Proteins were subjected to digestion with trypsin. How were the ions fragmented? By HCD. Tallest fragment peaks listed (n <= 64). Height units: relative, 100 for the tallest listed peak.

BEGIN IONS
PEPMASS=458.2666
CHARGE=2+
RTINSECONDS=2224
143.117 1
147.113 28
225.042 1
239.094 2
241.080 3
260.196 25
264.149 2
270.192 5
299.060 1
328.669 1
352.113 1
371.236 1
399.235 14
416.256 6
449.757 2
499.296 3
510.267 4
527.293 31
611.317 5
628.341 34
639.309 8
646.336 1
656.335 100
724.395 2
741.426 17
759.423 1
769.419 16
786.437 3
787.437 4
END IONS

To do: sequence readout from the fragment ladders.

Since the precursor at m/z 458.2666 has charge 2+, its neutral mass is 914.519 Da.

The y-ion series, read from the C-terminus, with a start of 19.018 (water plus a proton):
y1 147.113: +128.095 = K
y2 260.196: +113.083 = L/I
y? 646.336: +386.140 = a gap that this step does not resolve
y? 759.423: +113.087 = L/I
Last y -> MH+ (whole peptide): 156.10 = R

From the N-terminus, the b series, with one proton (1.007) as its origin:
b2 270.192: +269.185 = possibly L/I + R
b3 399.235: +129.043 = E
b4 527.293: +128.058 = Q
b5 656.335: +129.042 = E
b6 769.419: +113.084 = L/I
Beyond the last b ion, up to the whole peptide (MH+, less water): 128.10 = K

The peptide comes out as RLEQEIK, calculated mass 914.519 Da. The ladders do not distinguish L from I.

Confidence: 99%
Peak identities: {"147.11": "y1+", "260.20": "y2+", "264.15": "b4++", "270.19": "b2+", "328.67": "b5++", "371.24": "a3+", "399.24": "b3+", "449.76": "precursor-NH3++", "499.30": "a4+", "510.27": "b4-NH3+", "527.29": "b4+", "628.34": "a5+", "639.31": "b5-NH3+", "646.34": "y5+", "656.34": "b5+", "741.43": "a6+", "759.42": "y6+", "769.42": "b6+"}